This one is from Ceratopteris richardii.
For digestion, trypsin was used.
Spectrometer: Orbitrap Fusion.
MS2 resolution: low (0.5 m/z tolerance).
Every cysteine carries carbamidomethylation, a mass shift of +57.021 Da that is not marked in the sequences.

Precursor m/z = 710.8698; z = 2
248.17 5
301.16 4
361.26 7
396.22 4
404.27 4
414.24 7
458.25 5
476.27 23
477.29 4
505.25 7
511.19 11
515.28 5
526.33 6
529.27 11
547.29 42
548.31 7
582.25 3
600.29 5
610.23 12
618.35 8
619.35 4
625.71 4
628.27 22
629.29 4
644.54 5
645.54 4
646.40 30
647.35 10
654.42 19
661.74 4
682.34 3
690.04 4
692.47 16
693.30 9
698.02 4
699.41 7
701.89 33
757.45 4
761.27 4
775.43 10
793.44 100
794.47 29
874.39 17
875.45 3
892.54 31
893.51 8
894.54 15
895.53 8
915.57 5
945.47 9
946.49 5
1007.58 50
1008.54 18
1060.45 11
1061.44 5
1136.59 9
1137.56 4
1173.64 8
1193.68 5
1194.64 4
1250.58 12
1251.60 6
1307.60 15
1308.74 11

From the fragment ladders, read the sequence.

Precursor record: m/z 710.8698 | charge 2+ | neutral mass 1419.725 Da.

The y ladder begins at 19.018 (water plus a proton) and is read from the C-terminus:
y2 248.17: +229.15 = possibly D + N, or K/Q + T (order not shown)
y3 361.26: +113.09 = L/I
y4 476.27: +115.01 = D
y5 547.29: +71.02 = A
y6 646.40: +99.11 = V
y7 793.44: +147.04 = F
y8 892.54: +99.10 = V
y9 1007.58: +115.04 = D
y10 1136.59: +129.01 = E
y11 1193.68: +57.09 = G
y12 1250.58: +56.90 = G
y13 1307.60: +57.02 = G
Intact peptide (MH+) less the final y ion: 113.13 = L/I

The b-ion series, read from the N-terminus, with a start of 1.007 (one proton):
b? 414.24: +413.23 = an unassigned stretch
b? 529.27: +115.03 = D
b? 628.27: +99.00 = V
b? 874.39: +246.12 = possibly D + M, or F + V, or M(+15.99) + V (order not shown)
b? 945.47: +71.08 = A
b? 1060.45: +114.98 = D
b? 1173.64: +113.19 = L/I
Interval from the last b ion to the full peptide (MH+ less H2O): 229.08 = possibly D + N, or K/Q + T (order not shown)

Combined: LGGGEDVFVADL[gap 229.15]. These steps give only the mass of each gap. Each L may be isoleucine.

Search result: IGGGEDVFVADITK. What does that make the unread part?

229.15 Da is TK, whose residues add up to 229.143.
Whole peptide: calculated 1419.725 Da, measured 1419.725.

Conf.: 0.99
Assignments: 248.17 (y2), 361.26 (y3), 396.22 (b5-H2O), 414.24 (b5), 458.25 (y4-H2O), 476.27 (y4), 477.29 (y4 13C), 511.19 (b6-H2O), 529.27 (b6), 547.29 (y5), 548.31 (y5 13C), 600.29 (a7), 610.23 (b7-H2O), 628.27 (b7), 646.40 (y6), 647.35 (y6 13C), 654.42 (y13²⁺), 701.89 (precursor-H2O²⁺), 757.45 (b8-H2O), 775.43 (b8 or y7-H2O), 793.44 (y7), 794.47 (y7 13C), 874.39 (b9), 892.54 (y8), 893.51 (y8 13C), 945.47 (b10), 946.49 (b10 13C), 1007.58 (y9), 1008.54 (y9 13C), 1060.45 (b11), 1061.44 (b11 13C), 1136.59 (y10), 1137.56 (y10 13C), 1173.64 (b12), 1193.68 (y11), 1194.64 (y11 13C), 1250.58 (y12), 1251.60 (y12 13C), 1307.60 (y13), 1308.74 (y13 13C)